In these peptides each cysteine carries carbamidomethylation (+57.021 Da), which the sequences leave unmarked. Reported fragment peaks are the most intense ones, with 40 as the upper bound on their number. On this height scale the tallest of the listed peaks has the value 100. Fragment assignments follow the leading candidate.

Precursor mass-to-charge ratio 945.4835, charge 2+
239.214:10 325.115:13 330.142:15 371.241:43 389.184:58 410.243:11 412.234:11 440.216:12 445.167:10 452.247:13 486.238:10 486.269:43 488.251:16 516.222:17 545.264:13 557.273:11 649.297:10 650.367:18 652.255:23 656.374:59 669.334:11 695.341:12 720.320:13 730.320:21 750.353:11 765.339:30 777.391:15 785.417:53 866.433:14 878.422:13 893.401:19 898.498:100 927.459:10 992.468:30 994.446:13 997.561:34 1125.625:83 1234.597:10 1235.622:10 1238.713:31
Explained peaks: 371.24 is y3, 486.27 is y4, 656.37 is y6, 785.42 is y7, 898.50 is y8, 997.56 is y9, 1125.63 is y10, 1238.71 is y11, 652.26 is b6, 765.34 is b7, 893.40 is b8, 992.47 is b9, 1234.60 is b11
First choice: GYSSEQIQVLEGLDPVR - 0.99
Mods: none
Formula: C82H132N22O29
Calculated monoisotopic mass: 1888.9531 Da
Precursor mass error: -0.3 ppm
Bonds covered: 8 of 16
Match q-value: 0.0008
Stretches of unproven order: G1-Q6, G12-L13, P15-R17

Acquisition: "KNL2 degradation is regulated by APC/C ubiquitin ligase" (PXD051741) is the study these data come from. This sample is of Arabidopsis thaliana origin. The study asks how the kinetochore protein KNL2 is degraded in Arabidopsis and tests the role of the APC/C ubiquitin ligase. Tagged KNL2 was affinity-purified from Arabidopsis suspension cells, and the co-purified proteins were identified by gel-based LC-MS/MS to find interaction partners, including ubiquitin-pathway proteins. The sample: extract: IgG bead affinity purification, in-gel tryptic digest. Digestion of the proteins employed trypsin. These spectra were measured on maXis.